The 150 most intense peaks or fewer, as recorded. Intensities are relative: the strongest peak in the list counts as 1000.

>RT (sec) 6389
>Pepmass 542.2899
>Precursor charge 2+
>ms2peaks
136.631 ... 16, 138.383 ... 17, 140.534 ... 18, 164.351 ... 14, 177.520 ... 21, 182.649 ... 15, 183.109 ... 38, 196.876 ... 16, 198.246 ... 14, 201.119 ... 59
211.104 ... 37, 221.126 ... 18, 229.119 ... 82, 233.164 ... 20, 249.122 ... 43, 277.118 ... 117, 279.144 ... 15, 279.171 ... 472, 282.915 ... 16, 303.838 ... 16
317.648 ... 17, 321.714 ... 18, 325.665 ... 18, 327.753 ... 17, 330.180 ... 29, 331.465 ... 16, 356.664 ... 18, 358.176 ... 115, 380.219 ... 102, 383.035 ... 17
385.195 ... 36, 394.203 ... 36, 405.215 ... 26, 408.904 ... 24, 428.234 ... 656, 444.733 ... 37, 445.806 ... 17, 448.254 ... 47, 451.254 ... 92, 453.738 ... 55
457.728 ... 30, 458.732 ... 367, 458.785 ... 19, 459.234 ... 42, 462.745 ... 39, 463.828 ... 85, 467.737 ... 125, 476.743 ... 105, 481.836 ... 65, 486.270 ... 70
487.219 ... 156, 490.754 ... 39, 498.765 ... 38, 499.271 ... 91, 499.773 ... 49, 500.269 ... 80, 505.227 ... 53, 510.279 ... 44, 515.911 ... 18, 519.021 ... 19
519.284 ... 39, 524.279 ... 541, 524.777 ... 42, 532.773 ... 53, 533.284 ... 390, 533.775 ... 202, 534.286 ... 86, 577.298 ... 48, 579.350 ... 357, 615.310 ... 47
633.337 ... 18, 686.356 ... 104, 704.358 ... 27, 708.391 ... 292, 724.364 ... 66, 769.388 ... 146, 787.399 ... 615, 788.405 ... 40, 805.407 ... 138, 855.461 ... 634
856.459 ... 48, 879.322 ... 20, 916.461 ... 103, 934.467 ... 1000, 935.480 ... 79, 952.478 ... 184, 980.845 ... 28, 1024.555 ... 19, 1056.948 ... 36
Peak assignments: {"229.119": "b2", "249.122": "TF internal", "277.118": "FE internal", "279.171": "y2", "358.176": "b3-H2O", "380.219": "y3", "394.203": "b7-H2O 2+", "405.215": "FEK internal", "428.234": "y7 2+", "448.254": "KATF internal", "451.254": "y4", "467.737": "b8-H2O 2+", "476.743": "b8 2+", "487.219": "b4-H2O", "505.227": "b4", "533.284": "parent-H2O 2+", "533.775": "parent-NH3 2+", "579.350": "y5", "615.310": "b5-H2O", "686.356": "b6-H2O", "704.358": "b6", "708.391": "y6", "787.399": "b7-H2O", "788.405": "b7-H2O M+1", "805.407": "b7", "855.461": "y7", "856.459": "y7 M+1", "934.467": "b8-H2O", "952.478": "b8"}
Match: EVFEKATFI (0.99)
Mods: none; Precursor error: +0.4 ppm; Explained intensity: 67%; Protein match: Nucleolin (NCL, P19338); Residues: 504-512; Precursor neutral mass: 1082.565 Da; Order not shown by the fragments: E1-V2

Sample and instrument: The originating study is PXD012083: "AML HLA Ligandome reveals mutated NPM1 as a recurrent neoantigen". The analysed material came from Homo sapiens. Recorded for this sample: material: peripheral blood mononuclear cells; clinical group: acute myeloid leukemia; extract: HLA-bound peptides (immunoprecipitation). The peptides were not produced by a protease digestion step. Fragmentation used: CID.